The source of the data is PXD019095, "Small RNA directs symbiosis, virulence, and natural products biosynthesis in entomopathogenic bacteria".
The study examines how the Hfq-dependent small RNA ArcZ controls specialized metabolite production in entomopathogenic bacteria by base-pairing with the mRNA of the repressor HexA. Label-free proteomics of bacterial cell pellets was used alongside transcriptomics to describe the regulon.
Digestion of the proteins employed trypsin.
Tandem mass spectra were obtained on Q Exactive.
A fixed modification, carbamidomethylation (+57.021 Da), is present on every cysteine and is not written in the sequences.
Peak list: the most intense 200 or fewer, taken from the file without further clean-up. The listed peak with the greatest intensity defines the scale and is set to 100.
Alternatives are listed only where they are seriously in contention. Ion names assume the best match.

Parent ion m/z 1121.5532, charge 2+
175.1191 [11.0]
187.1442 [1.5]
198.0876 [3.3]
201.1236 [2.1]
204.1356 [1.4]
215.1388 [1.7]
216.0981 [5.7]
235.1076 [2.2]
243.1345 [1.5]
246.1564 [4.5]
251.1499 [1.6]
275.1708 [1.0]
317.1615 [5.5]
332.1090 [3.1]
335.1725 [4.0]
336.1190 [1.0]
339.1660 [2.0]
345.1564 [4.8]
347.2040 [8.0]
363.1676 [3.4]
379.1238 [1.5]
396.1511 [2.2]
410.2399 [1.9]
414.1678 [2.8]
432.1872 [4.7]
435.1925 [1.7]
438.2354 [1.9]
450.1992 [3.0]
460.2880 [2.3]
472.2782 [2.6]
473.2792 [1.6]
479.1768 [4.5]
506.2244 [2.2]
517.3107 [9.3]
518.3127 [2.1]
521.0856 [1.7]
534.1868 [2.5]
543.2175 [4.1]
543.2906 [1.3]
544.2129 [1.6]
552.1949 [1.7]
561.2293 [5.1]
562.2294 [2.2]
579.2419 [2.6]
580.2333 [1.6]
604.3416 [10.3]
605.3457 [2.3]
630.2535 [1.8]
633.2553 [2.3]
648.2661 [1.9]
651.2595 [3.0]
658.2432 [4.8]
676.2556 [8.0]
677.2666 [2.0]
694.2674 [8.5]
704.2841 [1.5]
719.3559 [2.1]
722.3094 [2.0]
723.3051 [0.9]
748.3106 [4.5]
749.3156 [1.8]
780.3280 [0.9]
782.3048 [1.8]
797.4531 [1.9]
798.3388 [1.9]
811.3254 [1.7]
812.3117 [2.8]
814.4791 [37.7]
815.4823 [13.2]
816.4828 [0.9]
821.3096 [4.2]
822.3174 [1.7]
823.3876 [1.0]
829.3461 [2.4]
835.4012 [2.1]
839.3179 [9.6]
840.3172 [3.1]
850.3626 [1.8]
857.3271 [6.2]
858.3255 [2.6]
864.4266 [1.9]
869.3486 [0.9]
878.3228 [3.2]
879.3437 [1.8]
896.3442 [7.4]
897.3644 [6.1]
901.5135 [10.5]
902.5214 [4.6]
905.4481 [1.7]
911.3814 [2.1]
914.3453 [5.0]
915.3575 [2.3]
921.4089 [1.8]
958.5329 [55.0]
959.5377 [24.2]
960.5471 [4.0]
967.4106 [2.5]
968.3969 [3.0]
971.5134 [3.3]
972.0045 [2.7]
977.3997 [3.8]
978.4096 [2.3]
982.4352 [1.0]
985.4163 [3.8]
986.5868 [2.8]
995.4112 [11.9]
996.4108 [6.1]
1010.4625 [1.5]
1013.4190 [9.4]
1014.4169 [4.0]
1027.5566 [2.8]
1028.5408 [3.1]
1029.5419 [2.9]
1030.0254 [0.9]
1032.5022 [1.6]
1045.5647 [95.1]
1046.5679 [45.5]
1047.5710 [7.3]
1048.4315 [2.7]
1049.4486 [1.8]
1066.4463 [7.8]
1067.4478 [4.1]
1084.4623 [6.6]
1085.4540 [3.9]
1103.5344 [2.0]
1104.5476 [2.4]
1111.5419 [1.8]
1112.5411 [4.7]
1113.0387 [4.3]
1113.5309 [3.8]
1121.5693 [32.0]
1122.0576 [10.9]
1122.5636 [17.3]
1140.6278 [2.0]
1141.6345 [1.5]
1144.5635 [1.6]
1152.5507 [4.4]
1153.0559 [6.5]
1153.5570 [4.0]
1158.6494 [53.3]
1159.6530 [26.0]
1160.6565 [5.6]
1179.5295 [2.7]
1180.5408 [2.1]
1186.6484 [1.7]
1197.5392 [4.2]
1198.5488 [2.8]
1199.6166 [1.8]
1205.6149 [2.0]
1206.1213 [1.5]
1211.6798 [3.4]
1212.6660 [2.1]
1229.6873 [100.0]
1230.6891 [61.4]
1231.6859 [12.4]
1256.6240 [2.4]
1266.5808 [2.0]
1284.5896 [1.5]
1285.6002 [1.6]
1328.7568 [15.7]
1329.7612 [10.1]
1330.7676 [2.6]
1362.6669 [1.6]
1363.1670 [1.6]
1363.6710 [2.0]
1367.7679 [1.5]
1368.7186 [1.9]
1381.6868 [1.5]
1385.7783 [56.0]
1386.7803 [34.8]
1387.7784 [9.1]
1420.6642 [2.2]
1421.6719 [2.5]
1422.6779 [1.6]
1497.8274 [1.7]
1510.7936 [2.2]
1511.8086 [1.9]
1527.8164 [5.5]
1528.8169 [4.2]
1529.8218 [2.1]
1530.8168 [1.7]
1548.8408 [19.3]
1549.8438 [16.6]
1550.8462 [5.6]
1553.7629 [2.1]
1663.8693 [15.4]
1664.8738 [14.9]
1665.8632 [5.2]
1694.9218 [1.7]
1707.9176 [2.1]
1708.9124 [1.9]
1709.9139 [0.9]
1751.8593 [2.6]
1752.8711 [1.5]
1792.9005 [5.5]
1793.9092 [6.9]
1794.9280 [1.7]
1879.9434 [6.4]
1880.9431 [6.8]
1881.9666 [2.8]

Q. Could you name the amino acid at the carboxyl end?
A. It is arginine (R).

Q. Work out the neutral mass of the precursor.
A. The value is 2241.092 Da, the product of (m/z − 1.00728) and 2.

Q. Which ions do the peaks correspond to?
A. y1 +R 175.1191, y2 +A 246.1564, y3 +T 347.2040, y4 +L 460.2880, y5 +G 517.3107, y6 +S 604.3416, y8 +PL 814.4791, y9 +S 901.5135, y10 +G 958.5329, y11 +S 1045.5647, y12 +I 1158.6494, y13 +A 1229.6873, y14 +V 1328.7568, y15 +G 1385.7783, y16 +Y 1548.8408, y17 +D 1663.8693, y18 +E 1792.9005, y19 +S 1879.9434, b3 +GGT 216.0981, b4 +F 363.1676, b5 +S 450.1992, b6 +E 579.2419, b7 +D 694.2674, b8 +Y 857.3271, b9 +G 914.3453, b10 +V 1013.4190, b11 +A 1084.4623, b12 +I 1197.5392, y8-NH3 797.4531, y11-H2O 1027.5566, y11-NH3 1028.5408, y13-H2O 1211.6798, y13-NH3 1212.6660, y15-H2O 1367.7679, b3-H2O 198.0876, b4-H2O 345.1564, b5-H2O 432.1872, b6-H2O 561.2293, b7-H2O 676.2556, b8-H2O 839.3179, b9-H2O 896.3442, b10-H2O 995.4112, b11-H2O 1066.4463, b12-H2O 1179.5295, a4 335.1725, a8 829.3461, a10 985.4163, p-H2O++ 1112.5411, p++ 1121.5693, internal LT-CO 187.1442, internal IS 201.1236, internal LT 215.1388, internal FS 235.1076, internal SED 332.1090, internal DYG 336.1190, internal DYGV 435.1925, internal FSED 479.1768, y5 iso1 518.3127, b6-H2O iso1 562.2294, y6 iso1 605.3457, b7-H2O iso1 677.2666, y8 iso1 815.4823, y8 iso2 816.4828, b8-H2O iso1 840.3172, b8 iso1 858.3255, y9 iso1 902.5214, b9 iso1 915.3575, y10 iso1 959.5377, y10 iso2 960.5471, b10-H2O iso1 996.4108, b10 iso1 1014.4169, y11-NH3 iso1 1029.5419, y11 iso1 1046.5679, y11 iso2 1047.5710, b11-H2O iso1 1067.4478, b11 iso1 1085.4540, p-H2O++ iso1 1113.0387, p-H2O++ iso2 1113.5309, p++ iso1 1122.0576, p++ iso2 1122.5636, y12 iso1 1159.6530, y12 iso2 1160.6565, b12-H2O iso1 1180.5408, b12 iso1 1198.5488, y13 iso1 1230.6891, y13 iso2 1231.6859, y14 iso1 1329.7612, y14 iso2 1330.7676, y15 iso1 1386.7803, y15 iso2 1387.7784, y16 iso1 1549.8438, y16 iso2 1550.8462, y17 iso1 1664.8738, y17 iso2 1665.8632, y18 iso1 1793.9092, y18 iso2 1794.9280, y19 iso1 1880.9431, y19 iso2 1881.9666

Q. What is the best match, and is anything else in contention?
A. GGTFSEDYGVAISGSPLSGLTAR, 99%

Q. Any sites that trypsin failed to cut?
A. Missed sites: 0.